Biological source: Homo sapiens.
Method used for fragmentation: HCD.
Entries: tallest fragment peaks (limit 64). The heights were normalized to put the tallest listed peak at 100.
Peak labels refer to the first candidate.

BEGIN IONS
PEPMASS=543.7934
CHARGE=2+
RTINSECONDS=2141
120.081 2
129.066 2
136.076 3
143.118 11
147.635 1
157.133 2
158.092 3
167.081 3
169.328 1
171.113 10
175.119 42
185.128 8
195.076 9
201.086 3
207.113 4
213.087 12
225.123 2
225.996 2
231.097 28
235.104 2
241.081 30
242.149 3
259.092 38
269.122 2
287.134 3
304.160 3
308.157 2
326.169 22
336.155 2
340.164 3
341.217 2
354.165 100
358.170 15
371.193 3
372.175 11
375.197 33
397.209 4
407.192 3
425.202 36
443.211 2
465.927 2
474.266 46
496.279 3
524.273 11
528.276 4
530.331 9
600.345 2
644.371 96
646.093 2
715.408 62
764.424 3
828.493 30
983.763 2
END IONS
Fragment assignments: y1 +R (175.119), y2 +E (304.160), y3 +A (375.197), y4 +V (474.266), y6 +VA (644.371), y7 +A (715.408), y8 +L (828.493), b2 +EE (259.092), b3 +L (372.175), b4 +A (443.211), y1-NH3 (158.092), y2-NH3 (287.134), y3-NH3 (358.170), y5-NH3 (528.276), b2-H2O (241.081), b3-H2O (354.165), b4-H2O (425.202), b5-H2O (524.273), a2 (231.097), AV-CO internal (143.118), LA-CO internal (157.133), AV internal (171.113), LA internal (185.128), AE internal (201.086), AVA internal (242.149), AVAV internal (341.217), AVAE internal (371.193)
Proposed sequence: EELAVAVAER (very high, 99%)
PTMs: none
Calculated mass: 1085.5717 Da
Precursor error: +0.5 ppm
Matched intensity: 86%
Source protein: Retinaldehyde-binding protein 1 (RLBP1, P12271)
Location: 78-87
Species: Homo sapiens
Neutral mass: 1085.572 Da